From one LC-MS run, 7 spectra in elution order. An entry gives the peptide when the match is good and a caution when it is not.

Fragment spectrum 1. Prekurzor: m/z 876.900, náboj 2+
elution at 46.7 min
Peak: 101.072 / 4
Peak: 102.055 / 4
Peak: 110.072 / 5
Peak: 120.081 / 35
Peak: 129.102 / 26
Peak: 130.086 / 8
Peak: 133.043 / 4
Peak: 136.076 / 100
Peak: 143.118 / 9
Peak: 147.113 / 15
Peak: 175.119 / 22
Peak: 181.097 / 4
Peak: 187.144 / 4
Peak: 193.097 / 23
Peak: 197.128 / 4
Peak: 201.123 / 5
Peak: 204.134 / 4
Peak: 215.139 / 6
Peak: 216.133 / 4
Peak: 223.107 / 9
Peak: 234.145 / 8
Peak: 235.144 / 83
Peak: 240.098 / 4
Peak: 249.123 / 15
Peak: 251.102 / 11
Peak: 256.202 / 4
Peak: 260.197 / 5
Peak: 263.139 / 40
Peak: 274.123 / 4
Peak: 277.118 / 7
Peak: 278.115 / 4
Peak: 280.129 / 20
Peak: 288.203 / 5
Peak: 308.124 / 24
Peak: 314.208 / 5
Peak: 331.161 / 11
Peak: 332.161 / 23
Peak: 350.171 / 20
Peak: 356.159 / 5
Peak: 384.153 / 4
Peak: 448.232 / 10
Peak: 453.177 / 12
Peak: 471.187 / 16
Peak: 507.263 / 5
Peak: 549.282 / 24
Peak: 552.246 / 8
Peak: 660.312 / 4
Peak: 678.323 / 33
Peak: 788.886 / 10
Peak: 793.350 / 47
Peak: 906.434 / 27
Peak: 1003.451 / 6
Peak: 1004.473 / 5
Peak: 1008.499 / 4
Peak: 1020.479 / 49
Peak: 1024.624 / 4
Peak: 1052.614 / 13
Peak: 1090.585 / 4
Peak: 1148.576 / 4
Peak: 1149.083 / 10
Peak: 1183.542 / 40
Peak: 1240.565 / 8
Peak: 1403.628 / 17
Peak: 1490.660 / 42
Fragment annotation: none
Call: unknown

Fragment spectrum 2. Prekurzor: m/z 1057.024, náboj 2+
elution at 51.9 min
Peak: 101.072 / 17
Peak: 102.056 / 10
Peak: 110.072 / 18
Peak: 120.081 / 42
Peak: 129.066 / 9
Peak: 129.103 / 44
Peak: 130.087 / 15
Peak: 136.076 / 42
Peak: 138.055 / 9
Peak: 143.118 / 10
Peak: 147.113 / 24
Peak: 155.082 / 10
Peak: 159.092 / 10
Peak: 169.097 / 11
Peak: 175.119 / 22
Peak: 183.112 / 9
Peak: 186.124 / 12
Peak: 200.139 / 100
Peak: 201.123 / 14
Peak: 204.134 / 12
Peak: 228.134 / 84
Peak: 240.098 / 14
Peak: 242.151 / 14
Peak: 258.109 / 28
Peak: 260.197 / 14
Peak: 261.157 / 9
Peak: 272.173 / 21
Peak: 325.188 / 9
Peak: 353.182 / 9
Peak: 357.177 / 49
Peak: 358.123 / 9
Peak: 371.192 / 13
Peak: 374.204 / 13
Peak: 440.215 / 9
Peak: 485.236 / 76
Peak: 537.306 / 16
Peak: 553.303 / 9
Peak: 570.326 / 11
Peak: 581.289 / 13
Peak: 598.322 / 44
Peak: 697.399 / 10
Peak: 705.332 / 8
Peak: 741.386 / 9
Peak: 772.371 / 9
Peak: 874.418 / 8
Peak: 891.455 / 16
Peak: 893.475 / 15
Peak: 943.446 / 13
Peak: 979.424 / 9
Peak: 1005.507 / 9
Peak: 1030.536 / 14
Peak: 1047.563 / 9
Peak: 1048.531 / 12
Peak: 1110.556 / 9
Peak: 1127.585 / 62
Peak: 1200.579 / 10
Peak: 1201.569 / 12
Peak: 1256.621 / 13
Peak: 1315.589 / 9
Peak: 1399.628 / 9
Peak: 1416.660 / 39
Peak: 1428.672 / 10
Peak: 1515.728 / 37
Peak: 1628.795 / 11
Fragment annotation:
147.113,y(1) +K
260.197,y(2) +L
537.306,y(4) +NY
893.475,y(7) +NEI
1030.536,y(8) +H
1127.585,y(9) +P
1256.621,y(10) +E
1416.660,y(11) +C(+57.02)
1515.728,y(12) +V
228.134,b(2) +(+57.02)-GL
357.177,b(3) +E
485.236,b(4) +Q
598.322,b(5) +I
129.103,y(1)-H2O
130.087,y(1)-NH3
1110.556,y(9)-NH3
1399.628,y(11)-NH3
581.289,b(5)-NH3
200.139,a(2)
570.326,a(5)
240.098,internal EQ-H2O
242.151,internal QI
258.109,internal EQ
353.182,internal LEQ-H2O
371.192,internal LEQ
705.332,internal PHNEIN
101.072,immonium Q
102.056,immonium E
110.072,immonium H
136.076,immonium Y
Call: (+57.02)-GLEQIVC(+57.02)EPHNEINYLK (confidence 75%)

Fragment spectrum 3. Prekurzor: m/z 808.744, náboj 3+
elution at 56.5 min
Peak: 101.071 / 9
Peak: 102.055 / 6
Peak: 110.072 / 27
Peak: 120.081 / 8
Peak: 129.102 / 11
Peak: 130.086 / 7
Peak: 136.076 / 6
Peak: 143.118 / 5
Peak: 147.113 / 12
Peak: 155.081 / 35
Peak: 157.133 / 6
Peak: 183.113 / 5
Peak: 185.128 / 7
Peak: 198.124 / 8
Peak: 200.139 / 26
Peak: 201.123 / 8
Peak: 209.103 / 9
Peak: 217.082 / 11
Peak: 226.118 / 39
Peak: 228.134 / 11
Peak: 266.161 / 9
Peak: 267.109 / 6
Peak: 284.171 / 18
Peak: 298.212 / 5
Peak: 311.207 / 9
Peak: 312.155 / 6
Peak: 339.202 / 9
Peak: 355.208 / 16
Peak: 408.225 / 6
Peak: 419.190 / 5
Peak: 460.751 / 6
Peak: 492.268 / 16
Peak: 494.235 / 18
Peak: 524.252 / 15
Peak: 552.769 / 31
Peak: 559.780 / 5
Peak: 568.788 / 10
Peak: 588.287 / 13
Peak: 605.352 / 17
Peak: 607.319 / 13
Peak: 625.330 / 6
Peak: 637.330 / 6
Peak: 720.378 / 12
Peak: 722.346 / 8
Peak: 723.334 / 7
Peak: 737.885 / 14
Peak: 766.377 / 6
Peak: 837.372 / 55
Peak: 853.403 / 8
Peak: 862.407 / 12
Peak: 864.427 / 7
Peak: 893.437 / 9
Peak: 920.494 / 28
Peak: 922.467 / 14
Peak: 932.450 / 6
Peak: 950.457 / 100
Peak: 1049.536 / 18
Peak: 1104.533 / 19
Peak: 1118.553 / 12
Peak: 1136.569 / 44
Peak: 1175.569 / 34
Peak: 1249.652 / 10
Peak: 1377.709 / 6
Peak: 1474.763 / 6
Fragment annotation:
147.113,y(1) +K
284.171,y(2) +H
355.208,y(3) +A
492.268,y(4) +H
605.352,y(5) +L
720.378,y(6) +D
920.494,y(8) +LS
460.751,y(8) 2+
1049.536,y(9) +E
1136.569,y(10) +S
568.788,y(10) 2+
1249.652,y(11) +L
625.330,y(11) 2+
1377.709,y(13) +GA
1474.763,y(14) +P
737.885,y(14) 2+
228.134,b(2) +(+57.02)-AV
494.235,b(4) +EH
607.319,b(5) +L
722.346,b(6) +D
837.372,b(7) +D
419.190,b(7) 2+
950.457,b(8) +L
1104.533,b(10) +PG
552.769,b(10) 2+
1175.569,b(11) +A
588.287,b(11) 2+
129.102,y(1)-H2O
130.086,y(1)-NH3
266.161,y(2)-H2O
1118.553,y(10)-H2O
559.780,y(10)-H2O 2+
932.450,b(8)-H2O
101.071,a(1)
200.139,a(2)
922.467,a(8)
155.081,internal PG
157.133,internal AL-CO
183.113,internal LS-H2O
185.128,internal AL
201.123,internal LS
209.103,internal HA
217.082,internal SE
226.118,internal PGA
267.109,internal EH
339.202,internal LPGA
102.055,immonium E
110.072,immonium H
Call: (+57.02)-AVEHLDDLPGALSELSDLHAHK (confidence 70%)

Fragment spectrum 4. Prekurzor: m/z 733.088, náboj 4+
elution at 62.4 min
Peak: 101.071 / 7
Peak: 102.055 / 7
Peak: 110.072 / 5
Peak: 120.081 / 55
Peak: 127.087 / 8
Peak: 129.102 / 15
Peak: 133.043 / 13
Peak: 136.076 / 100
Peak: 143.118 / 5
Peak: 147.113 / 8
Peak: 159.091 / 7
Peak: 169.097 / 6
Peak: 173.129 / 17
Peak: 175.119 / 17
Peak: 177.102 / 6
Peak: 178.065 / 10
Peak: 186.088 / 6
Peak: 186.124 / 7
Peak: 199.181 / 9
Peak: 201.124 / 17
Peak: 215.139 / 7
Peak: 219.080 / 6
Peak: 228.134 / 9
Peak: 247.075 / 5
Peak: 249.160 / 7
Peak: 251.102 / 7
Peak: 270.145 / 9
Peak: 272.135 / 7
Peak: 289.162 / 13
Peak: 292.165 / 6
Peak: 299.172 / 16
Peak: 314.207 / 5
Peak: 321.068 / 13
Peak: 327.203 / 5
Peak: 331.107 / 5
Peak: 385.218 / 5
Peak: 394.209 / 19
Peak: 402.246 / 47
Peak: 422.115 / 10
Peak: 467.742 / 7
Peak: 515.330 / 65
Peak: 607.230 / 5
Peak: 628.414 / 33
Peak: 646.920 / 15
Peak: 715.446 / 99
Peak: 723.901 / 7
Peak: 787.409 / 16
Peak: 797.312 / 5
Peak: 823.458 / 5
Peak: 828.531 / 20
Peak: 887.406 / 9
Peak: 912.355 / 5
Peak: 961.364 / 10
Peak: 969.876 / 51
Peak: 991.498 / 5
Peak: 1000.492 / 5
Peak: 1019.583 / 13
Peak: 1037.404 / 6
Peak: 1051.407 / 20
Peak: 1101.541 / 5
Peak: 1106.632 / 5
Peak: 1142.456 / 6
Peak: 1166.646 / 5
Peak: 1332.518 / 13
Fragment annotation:
175.119,y(1) +R
289.162,y(2) +N
402.246,y(3) +L
515.330,y(4) +I
628.414,y(5) +L
715.446,y(6) +S
828.531,y(7) +L
321.068,b(2) +C(+57.02)C(+57.02)
422.115,b(3) +T
607.230,b(4) +K(+57.02)
797.312,b(12) 2+
912.355,b(14) 2+ +TE
969.876,b(15) 2+ +D
646.920,b(15) 3+
1051.407,b(16) 2+ +Y
272.135,y(2)-NH3
385.218,y(3)-NH3
961.364,b(15)-NH3 2+
1142.456,b(18)-H2O 2+
133.043,a(1)
173.129,internal LS-CO
201.124,internal LS
228.134,internal LN
314.207,internal LSL
102.055,immonium E
136.076,immonium Y
Call: C(+57.02)C(+57.02)TK(+57.02)PESERMPC(+57.02)TEDYLSLILNR (confidence 50%); else C(+57.02)C(+57.02)TKPE(+57.02)SERMPC(+57.02)TEDYLSLILNR (confidence 5%); else C(+57.02)C(+57.02)TKPESE(+57.02)RMPC(+57.02)TEDYLSLILNR (confidence 5%); else C(+57.02)C(+57.02)TKPESERM(+57.02)PC(+57.02)TEDYLSLILNR (confidence 5%)

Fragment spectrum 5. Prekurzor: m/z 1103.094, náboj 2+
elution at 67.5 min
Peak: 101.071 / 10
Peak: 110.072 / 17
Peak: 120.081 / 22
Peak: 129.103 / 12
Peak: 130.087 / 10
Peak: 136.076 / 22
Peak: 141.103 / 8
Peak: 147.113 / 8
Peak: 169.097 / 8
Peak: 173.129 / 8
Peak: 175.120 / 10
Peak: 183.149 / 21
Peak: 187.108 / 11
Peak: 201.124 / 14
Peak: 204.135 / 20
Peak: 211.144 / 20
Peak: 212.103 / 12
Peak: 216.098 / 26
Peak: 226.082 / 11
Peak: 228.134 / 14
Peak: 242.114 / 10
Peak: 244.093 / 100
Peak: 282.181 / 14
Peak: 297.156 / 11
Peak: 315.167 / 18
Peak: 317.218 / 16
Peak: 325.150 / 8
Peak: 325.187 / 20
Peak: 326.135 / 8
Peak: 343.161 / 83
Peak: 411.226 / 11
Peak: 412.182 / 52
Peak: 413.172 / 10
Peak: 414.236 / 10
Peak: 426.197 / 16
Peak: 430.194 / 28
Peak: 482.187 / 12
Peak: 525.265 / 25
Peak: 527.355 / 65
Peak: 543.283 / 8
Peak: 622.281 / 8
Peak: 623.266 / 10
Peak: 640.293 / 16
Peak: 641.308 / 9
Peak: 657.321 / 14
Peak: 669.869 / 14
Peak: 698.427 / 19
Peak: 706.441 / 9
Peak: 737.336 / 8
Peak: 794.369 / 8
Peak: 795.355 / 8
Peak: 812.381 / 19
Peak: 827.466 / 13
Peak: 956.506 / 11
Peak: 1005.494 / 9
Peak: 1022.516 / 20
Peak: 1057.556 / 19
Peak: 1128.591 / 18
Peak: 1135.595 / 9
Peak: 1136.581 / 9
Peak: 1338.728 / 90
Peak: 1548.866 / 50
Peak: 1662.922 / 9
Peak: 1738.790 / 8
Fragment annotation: none
Call: no confident match

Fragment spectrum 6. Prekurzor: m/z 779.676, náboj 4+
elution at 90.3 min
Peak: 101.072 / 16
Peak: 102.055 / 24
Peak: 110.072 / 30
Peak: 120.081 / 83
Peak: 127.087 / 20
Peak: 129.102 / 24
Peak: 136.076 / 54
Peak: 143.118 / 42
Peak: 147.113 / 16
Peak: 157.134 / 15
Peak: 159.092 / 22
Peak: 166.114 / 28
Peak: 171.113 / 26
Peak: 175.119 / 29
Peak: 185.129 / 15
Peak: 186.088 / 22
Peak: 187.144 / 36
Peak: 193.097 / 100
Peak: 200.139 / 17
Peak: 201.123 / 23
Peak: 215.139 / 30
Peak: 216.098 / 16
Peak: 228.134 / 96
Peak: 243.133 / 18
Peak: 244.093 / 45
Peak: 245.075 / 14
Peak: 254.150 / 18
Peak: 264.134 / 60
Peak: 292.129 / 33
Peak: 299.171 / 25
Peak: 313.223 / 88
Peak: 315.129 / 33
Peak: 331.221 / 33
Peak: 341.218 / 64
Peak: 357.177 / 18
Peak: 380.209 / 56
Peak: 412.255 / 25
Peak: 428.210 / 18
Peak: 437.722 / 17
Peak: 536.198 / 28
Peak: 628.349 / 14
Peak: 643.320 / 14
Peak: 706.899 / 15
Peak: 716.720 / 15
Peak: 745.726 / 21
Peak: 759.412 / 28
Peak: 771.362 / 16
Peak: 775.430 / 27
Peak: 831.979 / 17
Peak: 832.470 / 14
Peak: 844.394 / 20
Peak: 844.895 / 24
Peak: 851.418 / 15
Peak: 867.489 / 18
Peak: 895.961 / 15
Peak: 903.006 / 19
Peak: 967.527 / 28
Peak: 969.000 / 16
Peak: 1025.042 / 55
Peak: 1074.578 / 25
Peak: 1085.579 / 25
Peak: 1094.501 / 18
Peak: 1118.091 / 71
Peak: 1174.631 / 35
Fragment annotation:
175.119,y(1) +R
331.221,y(2) +R
166.114,y(2) 2+
759.412,y(6)
380.209,y(6) 2+
437.722,y(7) 2+ +N(+0.98)
706.899,y(13) 2+
775.430,y(14) 2+ +H
867.489,y(16) 2+ +AL
903.006,y(17) 2+ +A
967.527,y(18) 2+ +E
1025.042,y(19) 2+ +D
1074.578,y(20) 2+ +V
716.720,y(20) 3+
1118.091,y(21) 2+ +S
745.726,y(21) 3+
1174.631,y(22) 2+ +L
171.113,b(2) +IG
228.134,b(3) +G
341.218,b(4) +I
143.118,a(2)
200.139,a(3)
313.223,a(4)
157.134,internal LA-CO
185.129,internal LA
186.088,internal AN
201.123,internal LS
215.139,internal EL-CO
216.098,internal NE-CO
243.133,internal EL
244.093,internal NE
245.075,internal DE
299.171,internal LAN
315.129,internal ANE
357.177,internal NEL
412.255,internal ILAN
102.055,immonium E
110.072,immonium H
Call: IGGILANELSVDEAALHAAVIAIN(+0.98)EAIDRR (confidence 98%)

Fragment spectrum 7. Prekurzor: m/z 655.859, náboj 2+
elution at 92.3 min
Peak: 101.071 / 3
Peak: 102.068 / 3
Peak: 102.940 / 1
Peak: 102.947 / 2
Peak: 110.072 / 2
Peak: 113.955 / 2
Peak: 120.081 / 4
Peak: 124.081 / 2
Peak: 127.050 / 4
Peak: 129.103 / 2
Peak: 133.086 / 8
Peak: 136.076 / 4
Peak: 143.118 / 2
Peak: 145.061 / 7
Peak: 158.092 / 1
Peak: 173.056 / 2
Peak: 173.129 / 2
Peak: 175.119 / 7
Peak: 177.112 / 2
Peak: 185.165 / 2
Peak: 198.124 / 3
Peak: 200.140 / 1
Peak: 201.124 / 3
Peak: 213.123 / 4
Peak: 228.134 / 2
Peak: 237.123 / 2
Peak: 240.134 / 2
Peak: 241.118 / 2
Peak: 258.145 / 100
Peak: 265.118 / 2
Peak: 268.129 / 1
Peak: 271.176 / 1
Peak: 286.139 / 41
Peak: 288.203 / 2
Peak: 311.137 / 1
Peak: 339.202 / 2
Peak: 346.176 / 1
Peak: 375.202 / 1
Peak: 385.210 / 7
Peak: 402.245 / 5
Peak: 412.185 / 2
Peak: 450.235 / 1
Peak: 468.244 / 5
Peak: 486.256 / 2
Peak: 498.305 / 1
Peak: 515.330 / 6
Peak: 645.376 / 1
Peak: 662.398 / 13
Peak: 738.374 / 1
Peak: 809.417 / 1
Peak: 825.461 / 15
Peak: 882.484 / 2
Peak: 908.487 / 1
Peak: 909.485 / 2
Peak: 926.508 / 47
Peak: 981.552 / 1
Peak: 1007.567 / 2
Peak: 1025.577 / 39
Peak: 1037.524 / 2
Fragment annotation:
175.119,y(1) +R
288.203,y(2) +L
402.245,y(3) +N
515.330,y(4) +L
662.398,y(5) +F
825.461,y(6) +Y
926.508,y(7) +T
1025.577,y(8) +V
173.056,b(1) +(+57.02)-D
286.139,b(2) +L
385.210,b(3) +V
486.256,b(4) +T
158.092,y(1)-NH3
271.176,y(2)-NH3
498.305,y(4)-NH3
645.376,y(5)-NH3
1007.567,y(8)-H2O
268.129,b(2)-H2O
468.244,b(4)-H2O
145.061,a(1)
258.145,a(2)
173.129,internal VT-CO
200.140,internal LN-CO
201.124,internal VT
228.134,internal LN
237.123,internal TY-CO
265.118,internal TY
311.137,internal YF
375.202,internal FLN
412.185,internal TYF
120.081,immonium F
136.076,immonium Y
Call: (+57.02)-DLVTYFLNLR (confidence 60%); else D(+57.02)LVTYFLNLR (confidence 30%)

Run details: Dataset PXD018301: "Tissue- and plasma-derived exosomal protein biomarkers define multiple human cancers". Species listed for the study: Homo sapiens and Mus musculus. The study profiles the proteome of exosomes and exomeres from cancer cell lines, tissue explants, plasma and other bodily fluids to find pan-exosome markers and cancer-specific exosomal protein biomarkers. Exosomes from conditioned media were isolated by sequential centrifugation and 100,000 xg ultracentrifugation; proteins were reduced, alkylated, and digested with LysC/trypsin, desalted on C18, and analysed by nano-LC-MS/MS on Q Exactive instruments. Recorded for this sample: strain: 4T1 (breast cancer cell line); material: exosomes from cell culture supernatant; extract: sequential ultracentrifugation, tryptic digest. Protease for the digest: trypsin. MS/MS fragmentation: HCD.